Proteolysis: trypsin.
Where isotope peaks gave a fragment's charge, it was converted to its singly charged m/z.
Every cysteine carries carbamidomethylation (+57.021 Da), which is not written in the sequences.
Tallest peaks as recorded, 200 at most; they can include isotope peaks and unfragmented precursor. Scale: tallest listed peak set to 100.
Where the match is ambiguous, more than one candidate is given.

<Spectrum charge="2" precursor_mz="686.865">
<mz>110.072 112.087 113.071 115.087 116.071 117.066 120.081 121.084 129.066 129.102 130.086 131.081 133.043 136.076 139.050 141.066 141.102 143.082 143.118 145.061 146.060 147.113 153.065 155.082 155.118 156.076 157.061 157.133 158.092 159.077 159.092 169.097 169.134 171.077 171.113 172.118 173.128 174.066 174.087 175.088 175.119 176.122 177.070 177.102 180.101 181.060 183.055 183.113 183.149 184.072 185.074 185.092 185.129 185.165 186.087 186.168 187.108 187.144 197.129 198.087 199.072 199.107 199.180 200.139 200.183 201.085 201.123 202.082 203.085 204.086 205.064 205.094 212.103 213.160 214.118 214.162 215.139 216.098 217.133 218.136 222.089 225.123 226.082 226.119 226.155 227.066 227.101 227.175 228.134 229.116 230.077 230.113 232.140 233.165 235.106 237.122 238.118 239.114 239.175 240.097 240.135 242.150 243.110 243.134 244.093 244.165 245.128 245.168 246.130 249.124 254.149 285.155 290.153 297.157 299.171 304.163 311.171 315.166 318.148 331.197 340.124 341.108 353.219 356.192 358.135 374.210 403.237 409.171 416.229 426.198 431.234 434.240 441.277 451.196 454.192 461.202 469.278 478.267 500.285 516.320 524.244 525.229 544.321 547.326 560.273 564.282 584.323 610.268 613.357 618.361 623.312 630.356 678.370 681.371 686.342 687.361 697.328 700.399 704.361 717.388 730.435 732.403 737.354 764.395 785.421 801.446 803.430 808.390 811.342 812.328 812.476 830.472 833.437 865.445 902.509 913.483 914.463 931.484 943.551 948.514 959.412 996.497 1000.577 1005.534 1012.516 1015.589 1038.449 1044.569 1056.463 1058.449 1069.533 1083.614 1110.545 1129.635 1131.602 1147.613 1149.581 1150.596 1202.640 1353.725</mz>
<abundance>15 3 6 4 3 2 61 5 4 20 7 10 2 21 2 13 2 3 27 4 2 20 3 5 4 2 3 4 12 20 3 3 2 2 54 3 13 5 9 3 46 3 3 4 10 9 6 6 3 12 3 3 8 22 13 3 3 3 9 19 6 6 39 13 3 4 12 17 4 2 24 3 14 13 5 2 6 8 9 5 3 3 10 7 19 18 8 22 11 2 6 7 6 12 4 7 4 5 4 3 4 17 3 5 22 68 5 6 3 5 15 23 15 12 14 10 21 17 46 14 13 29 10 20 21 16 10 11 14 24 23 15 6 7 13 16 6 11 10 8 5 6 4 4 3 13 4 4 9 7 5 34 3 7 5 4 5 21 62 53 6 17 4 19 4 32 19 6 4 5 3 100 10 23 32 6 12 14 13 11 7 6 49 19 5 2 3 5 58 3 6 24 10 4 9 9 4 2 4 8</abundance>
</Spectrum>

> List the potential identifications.
QDNIAVNALW[Trp->Kynurenin]PK
Match confidence: 90%
Not ruled out: -

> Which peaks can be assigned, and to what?
y1 147.113, y2 244.165, y3 434.240, y4 547.326, y5 618.361, y6 732.403, y8 902.509, y9 1015.589, y10 1129.635, b2 244.093, b3 358.135, y1-H2O 129.102, y1-NH3 130.086, y2-H2O 226.155, y3-H2O 416.229, b2-H2O 226.082, b2-NH3 227.066, b3-H2O 340.124, b3-NH3 341.108, b4-NH3 454.192, b5-H2O 524.244, b5-NH3 525.229, b6-H2O 623.312, b7-H2O 737.354, b8-H2O 808.390, a2 216.098, imm. W 159.092, y2 13C 245.168

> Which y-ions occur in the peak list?
y1, y2, y3, y4, y5, y6, y8, y9 and y10.